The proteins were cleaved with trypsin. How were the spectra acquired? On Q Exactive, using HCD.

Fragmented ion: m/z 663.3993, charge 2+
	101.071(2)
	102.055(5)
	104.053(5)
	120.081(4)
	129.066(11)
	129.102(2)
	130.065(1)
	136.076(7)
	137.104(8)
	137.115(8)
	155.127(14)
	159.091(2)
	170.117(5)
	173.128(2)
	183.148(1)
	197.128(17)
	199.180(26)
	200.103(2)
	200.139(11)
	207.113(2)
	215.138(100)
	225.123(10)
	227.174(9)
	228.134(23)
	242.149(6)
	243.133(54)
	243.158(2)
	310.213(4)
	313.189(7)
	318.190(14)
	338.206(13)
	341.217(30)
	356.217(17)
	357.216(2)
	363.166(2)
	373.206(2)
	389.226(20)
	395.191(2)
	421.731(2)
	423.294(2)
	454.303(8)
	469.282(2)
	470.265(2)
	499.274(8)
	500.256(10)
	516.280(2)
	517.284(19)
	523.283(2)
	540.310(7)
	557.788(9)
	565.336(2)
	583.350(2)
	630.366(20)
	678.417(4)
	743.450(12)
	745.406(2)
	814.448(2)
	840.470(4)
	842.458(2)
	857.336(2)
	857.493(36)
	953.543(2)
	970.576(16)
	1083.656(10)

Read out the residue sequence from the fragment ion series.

The neutral mass of the precursor (m/z 663.3993, 2+) is 1324.784 Da.

In the y series, reading runs from the C-terminus and begins at water plus a proton (19.018):
y1 155.127: +136.109 = K(+8.01)
y2 318.190: +163.063 = Y
y3 389.226: +71.036 = A
y4 517.284: +128.058 = Q
y5 630.366: +113.082 = L/I
y6 743.450: +113.084 = L/I
y7 857.493: +114.043 = N
y8 970.576: +113.083 = L/I
y9 1083.656: +113.080 = L/I
MH+ exceeds the last y ion by 242.14, corresponding to a gap, perhaps E + L/I, or K + N

Take a proton (1.007) as the start and read the b series from the N-terminus:
b2 243.133: +242.126 = a gap, perhaps E + L/I, or K + N
b3 356.217: +113.084 = L/I

Result: (242.126 Da)LLNLLQAYK[Label:13C(6)15N(2)], incomplete where a mass is shown. Mass does not tell L from I, so L stands for either.

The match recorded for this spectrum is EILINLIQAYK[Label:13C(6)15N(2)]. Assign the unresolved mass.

242.126 Da is EI, whose residues add up to 242.127.
Its calculated mass is 1324.785 Da, and the precursor gives 1324.784.

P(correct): 99%
Identified fragments:
| m/z | ion |
|---|---|
| 215.138 | a2 |
| 243.133 | b2 |
| 857.493 | y7 |
| 341.217 | internal LIN |
| 199.180 | internal IL-CO |
| 228.134 | internal IN |
| 630.366 | y5 |
| 389.226 | y3 |
| 517.284 | y4 |
| 356.217 | b3 |
| 970.576 | y8 |
| 318.190 | y2 |
| 155.127 | y1 |
| 338.206 | b3-H2O |
| 743.450 | y6 |
| 200.139 | internal IN-CO |
| 500.256 | y4-NH3 |
| 1083.656 | y9 |
| 225.123 | b2-H2O |
| 227.174 | internal IL |
| 454.303 | internal ILIN |
| 499.274 | y4-H2O |
| 137.115 | y1-H2O |
| 136.076 | Imm-Y |
| 313.189 | internal IQA |
| 242.149 | internal IQ |
| 102.055 | a1 |
| 840.470 | y7-NH3 |
| 678.417 | b6-H2O |
| 200.103 | internal QA |
| 363.166 | internal QAY |
| 565.336 | b5-H2O |
| 953.543 | y8-NH3 |
| 101.071 | Imm-Q |